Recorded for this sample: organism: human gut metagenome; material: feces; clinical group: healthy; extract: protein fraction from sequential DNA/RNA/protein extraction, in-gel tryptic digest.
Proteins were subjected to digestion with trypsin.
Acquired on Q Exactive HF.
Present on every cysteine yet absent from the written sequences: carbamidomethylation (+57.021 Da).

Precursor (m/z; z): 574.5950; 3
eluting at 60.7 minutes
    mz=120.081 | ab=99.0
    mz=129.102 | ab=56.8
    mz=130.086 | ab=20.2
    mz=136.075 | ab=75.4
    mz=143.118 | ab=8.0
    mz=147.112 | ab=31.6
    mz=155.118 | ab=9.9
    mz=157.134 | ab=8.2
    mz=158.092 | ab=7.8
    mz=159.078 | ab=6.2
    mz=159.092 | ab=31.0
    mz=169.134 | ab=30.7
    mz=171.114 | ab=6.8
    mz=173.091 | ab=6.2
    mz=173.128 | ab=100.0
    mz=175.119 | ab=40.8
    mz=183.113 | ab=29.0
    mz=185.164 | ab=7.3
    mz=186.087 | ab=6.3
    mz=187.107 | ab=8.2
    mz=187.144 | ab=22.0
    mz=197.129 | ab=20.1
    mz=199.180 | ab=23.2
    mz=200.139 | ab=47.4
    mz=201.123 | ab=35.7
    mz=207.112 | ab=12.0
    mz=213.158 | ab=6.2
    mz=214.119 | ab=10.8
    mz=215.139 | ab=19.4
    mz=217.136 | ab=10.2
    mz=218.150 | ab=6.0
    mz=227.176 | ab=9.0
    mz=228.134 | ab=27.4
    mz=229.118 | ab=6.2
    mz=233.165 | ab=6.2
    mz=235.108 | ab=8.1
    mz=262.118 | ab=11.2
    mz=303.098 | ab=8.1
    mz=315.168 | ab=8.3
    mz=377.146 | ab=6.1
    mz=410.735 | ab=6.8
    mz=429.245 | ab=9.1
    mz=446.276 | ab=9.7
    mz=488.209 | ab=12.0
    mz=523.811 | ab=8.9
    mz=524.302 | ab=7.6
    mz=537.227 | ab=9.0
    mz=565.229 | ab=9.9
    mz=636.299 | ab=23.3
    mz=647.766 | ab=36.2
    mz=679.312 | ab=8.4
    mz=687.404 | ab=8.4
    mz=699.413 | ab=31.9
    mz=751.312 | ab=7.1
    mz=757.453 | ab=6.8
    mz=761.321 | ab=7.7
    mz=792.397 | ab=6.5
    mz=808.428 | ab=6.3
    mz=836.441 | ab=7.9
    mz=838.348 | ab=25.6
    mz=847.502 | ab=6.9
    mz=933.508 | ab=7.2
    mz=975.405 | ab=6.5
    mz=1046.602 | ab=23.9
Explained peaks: 173.128 a2, 120.081 Imm-F, 175.119 y1, 647.766 y11(2+), 201.123 b2, 183.113 b2-18, 838.348 y7, 636.299 y5, 488.209 y8(2+), 565.229 y10-18(2+), 537.227 y4, 315.168 b3, 158.092 y1-17, 761.321 y13(2+), 751.312 y6, 975.405 y8
Proposed peptide: SLNIFGDHSDVMACR, 99%
Mods: only the fixed ones
Monoisotopic mass: 1720.7661 Da
Share of listed intensity explained: 39%
Cleavages seen: 9 of 14
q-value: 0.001
Residues the ladder does not order: S1-L2, F5-D7, M12-C14